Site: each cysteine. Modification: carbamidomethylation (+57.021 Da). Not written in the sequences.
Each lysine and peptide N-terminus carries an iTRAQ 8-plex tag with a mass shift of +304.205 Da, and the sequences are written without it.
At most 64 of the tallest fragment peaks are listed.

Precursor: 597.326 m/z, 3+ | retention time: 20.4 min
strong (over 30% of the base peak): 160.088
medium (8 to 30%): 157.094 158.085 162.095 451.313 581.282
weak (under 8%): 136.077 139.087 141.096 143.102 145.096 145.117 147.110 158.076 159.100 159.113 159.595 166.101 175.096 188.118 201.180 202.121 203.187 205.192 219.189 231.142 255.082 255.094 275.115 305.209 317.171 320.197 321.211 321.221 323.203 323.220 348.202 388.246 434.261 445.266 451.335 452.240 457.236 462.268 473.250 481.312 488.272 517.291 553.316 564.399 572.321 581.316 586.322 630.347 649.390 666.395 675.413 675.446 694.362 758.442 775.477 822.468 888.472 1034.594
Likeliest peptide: M[+15.9949]ELQEM[+15.9949]QLK
ID confidence: 90%
Modifications: oxidation on M1 and oxidation on M6; Formula: C62[13C]14H132N18[15N]2O24S2; Calculated mass: 1788.9575 Da; Bond coverage: 5 of 8; Taxon: Mus musculus
Peak assignments: 581.282 [b2], 451.313 [y1], 452.240 [b1], 564.399 [y2], 694.362 [b3], 305.209 [intact tag], 675.413 [y3-17], 822.468 [y4-17]

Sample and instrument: Species sampled: Mus musculus. Sample details: material: cultured fibroblast cells; time: 24 h treatment; medium: DMEM with 10% fetal bovine serum; mixed in run: normal NIH-3T3 and Ras-transformed NIH-3T3 cells treated with vehicle (DMSO), geldanamycin, PU-H71 or pochoxime A. The digestion used trypsin. The measurements were made on TripleTOF 5600.